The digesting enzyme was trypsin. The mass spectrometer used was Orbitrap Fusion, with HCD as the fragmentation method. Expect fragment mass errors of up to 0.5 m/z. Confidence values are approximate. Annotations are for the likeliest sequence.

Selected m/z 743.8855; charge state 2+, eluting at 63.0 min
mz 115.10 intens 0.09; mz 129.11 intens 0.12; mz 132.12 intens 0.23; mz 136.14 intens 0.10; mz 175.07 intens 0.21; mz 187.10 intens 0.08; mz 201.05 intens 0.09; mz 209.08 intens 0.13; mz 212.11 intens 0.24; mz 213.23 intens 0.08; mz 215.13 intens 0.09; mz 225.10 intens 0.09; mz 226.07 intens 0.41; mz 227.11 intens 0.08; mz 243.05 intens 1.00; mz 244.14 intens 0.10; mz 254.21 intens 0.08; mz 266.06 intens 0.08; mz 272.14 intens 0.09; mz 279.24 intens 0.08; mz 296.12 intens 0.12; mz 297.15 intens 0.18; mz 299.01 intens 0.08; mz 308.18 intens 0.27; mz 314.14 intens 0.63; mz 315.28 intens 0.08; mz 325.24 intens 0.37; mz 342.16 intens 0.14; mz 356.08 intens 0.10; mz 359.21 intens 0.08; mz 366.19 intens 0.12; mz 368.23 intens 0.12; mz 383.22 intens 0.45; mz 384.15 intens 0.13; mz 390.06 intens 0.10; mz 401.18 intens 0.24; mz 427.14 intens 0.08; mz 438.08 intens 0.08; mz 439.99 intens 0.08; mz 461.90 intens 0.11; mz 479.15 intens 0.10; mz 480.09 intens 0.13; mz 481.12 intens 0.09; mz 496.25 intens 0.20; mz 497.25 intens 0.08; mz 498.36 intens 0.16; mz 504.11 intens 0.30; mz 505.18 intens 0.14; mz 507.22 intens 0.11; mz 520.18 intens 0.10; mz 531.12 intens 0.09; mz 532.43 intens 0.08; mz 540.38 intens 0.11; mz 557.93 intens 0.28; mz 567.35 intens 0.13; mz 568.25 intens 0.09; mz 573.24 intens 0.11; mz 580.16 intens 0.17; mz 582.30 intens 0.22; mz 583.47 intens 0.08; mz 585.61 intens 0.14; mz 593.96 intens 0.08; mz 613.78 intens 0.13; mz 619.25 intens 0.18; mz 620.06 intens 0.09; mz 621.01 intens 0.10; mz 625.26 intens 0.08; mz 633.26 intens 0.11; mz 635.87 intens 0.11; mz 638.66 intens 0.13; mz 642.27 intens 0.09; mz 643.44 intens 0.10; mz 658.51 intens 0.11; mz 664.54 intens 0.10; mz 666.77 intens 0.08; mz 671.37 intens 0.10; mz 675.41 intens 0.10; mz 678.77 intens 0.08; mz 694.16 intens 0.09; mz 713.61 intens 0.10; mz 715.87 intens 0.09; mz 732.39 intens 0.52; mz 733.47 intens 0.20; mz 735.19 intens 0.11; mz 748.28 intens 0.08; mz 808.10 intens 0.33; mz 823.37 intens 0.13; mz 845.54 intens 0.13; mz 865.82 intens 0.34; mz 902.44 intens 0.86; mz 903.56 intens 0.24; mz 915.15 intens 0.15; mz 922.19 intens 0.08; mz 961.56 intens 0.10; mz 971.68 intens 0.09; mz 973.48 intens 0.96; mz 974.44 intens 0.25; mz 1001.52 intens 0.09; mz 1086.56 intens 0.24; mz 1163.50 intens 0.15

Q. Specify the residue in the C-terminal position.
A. R, arginine.

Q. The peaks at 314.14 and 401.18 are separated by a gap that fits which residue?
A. The step is 87.04; serine (S) has residue mass 87.03 and matches it.

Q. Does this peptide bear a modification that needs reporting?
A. No, none.

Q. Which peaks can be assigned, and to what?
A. [(175.07, "y1"), (390.06, "y3"), (504.11, "y4"), (619.25, "y5"), (732.39, "y6"), (845.54, "y7"), (902.44, "y8"), (973.48, "y9"), (1086.56, "y10"), (243.05, "b2"), (314.14, "b3"), (401.18, "b4"), (642.27, "b7"), (272.14, "y2-17"), (225.10, "b2-18"), (226.07, "b2-17"), (296.12, "b3-18"), (297.15, "b3-17"), (383.22, "b4-18"), (496.25, "b5-18"), (567.35, "b6-18"), (625.26, "b7-17"), (215.13, "a2"), (505.18, "y4 isotope"), (620.06, "y5 isotope"), (733.47, "y6 isotope"), (903.56, "y8 isotope"), (974.44, "y9 isotope")]

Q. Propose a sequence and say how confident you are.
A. NQASIAGILDNTNR (confidence 99%)

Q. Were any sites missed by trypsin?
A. Zero.

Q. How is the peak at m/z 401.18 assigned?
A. The annotation at m/z 401.18 is b4, which stands for the first 4 residues (NQAS), charge 1+.

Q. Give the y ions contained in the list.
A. y1, y3, y4, y5, y6, y7, y8, y9 and y10.